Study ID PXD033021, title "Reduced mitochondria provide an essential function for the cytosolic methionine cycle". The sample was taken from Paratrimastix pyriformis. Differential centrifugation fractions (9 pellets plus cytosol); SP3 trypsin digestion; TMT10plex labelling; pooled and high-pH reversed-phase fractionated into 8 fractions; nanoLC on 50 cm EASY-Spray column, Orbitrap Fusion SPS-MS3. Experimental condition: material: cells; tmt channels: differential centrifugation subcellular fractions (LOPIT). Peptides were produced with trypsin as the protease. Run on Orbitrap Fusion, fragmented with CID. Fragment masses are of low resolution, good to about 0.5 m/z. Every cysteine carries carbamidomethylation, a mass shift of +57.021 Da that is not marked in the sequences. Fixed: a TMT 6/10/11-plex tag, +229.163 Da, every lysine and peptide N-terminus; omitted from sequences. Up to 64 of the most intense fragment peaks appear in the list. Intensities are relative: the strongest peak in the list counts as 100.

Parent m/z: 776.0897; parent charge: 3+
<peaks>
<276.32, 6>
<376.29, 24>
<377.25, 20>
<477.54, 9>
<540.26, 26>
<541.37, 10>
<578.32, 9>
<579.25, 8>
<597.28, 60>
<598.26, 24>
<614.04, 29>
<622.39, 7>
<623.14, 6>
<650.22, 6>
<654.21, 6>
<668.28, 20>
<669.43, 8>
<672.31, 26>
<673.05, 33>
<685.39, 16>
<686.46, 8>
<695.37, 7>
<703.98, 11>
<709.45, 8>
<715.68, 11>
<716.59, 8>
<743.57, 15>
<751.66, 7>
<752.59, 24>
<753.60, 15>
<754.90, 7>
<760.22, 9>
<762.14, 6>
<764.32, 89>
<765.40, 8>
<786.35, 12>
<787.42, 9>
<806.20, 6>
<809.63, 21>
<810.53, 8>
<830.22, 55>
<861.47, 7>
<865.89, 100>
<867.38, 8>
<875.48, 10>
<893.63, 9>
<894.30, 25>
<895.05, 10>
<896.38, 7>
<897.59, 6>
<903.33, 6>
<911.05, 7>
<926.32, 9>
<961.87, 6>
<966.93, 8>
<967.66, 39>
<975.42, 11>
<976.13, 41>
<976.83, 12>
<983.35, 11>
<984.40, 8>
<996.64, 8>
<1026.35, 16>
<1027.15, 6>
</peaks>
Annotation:
540.26  y4
597.28  y5
668.28  y6
896.38  y8
983.35  y9
685.39  b5
786.35  b6
996.64  b8
672.31  b11++
830.22  b14++
865.89  b15++
894.30  b16++
975.42  b17++
1026.35  b18++
650.22  y6-H2O
614.04  b10-H2O++
764.32  b13-H2O++ or y7-NH3
541.37  y4 13C
598.26  y5 13C
669.43  y6 13C
686.46  b5 13C
984.40  y9 13C
Putative peptide: TGPSITPITFVSDLAGYTTR (99%)
Modifications: only the fixed ones | Calculated monoisotopic mass: 2325.2419 Da | Error: +2.3 ppm | Share of listed intensity explained: 54% | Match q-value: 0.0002 | Organism: Paratrimastix pyriformis | Residues whose order the peaks leave open: T1-I5, P7-I8, T9-V11, D13-L14, T19-R20